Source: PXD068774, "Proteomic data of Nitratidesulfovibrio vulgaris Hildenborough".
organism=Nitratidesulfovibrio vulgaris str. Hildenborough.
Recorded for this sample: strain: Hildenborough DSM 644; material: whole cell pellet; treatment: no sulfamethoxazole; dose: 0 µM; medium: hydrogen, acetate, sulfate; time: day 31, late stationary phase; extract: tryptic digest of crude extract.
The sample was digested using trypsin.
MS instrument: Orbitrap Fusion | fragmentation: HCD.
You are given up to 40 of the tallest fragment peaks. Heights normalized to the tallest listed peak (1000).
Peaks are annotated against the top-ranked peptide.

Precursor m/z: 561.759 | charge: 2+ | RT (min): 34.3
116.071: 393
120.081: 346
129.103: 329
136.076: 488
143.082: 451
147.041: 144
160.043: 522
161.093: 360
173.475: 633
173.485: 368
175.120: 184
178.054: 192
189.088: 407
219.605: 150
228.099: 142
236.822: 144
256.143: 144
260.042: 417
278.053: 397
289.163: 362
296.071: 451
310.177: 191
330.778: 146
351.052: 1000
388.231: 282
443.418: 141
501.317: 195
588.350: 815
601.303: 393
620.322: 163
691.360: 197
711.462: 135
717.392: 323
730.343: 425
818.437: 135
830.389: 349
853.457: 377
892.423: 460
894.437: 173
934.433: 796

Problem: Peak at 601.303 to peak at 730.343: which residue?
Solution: gap=129.040; residue=glutamate (E); residue mass=129.043

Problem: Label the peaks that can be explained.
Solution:
mz,ion
310.177,y2
601.303,y4
730.343,y5
934.433,y7
189.088,b2
129.103,y1-H2O
228.099,b3-H2O
161.093,a2
120.081,immonium F
136.076,immonium Y

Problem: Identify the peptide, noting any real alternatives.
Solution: STGFEYQYK (prob. 99%)

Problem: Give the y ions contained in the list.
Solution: y2, y4, y5 and y7.